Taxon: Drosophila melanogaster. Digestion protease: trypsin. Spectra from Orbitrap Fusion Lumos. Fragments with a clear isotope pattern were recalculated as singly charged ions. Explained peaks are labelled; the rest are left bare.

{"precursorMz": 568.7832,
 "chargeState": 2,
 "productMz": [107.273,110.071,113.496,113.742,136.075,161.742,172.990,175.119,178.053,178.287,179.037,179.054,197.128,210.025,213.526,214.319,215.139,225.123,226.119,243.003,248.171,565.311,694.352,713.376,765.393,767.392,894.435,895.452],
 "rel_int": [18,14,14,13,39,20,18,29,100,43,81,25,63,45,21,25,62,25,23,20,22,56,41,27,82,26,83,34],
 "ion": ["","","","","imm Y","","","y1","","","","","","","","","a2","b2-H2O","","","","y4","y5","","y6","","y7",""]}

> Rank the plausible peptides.
1. ELEAEYNLR: 99%

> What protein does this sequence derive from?
SD08037p (CG5913, Q960C1), residues 210 to 218 (other genes whose proteins hold it: 1).

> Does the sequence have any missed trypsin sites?
Missed sites: 0.